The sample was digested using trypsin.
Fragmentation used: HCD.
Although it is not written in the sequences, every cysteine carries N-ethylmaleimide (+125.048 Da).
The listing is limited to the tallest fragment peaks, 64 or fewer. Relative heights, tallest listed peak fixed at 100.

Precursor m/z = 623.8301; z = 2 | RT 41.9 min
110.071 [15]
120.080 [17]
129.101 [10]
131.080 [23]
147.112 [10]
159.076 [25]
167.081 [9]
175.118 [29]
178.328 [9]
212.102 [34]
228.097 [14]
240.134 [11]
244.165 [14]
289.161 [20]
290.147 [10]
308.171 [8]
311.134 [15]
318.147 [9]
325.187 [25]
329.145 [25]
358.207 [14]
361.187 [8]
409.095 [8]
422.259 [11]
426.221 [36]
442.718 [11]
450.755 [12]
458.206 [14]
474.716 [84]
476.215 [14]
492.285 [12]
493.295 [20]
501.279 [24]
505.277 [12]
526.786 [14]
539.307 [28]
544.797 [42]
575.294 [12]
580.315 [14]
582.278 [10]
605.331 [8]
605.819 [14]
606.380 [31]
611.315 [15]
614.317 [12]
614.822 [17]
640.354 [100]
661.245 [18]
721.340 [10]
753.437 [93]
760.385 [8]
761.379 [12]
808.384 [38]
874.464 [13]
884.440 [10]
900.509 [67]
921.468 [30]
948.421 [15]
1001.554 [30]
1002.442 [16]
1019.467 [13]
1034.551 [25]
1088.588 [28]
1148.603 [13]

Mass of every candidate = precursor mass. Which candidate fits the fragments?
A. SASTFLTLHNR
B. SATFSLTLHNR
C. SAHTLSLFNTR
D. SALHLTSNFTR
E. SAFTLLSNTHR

A. Matching the b and y ions to the spectrum gives 14 for A, 10 for B, 5 for C, 5 for D and 5 for E.

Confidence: high, 99%
Assignments: 175.118 [y1] | 289.161 [y2] | 426.221 [y3] | 539.307 [y4] | 640.354 [y5] | 753.437 [y6] | 900.509 [y7] | 450.755 [y7(2+)] | 1001.554 [y8] | 501.279 [y8(2+)] | 1088.588 [y9] | 544.797 [y9(2+)] | 580.315 [y10(2+)] | 159.076 [b2] | 228.097 [b3-18] | 329.145 [b4-18] | 476.215 [b5-18] | 131.080 [a2] | 614.822 [precursor-18(2+)] | 110.071 [immonium H] | 120.080 [immonium F]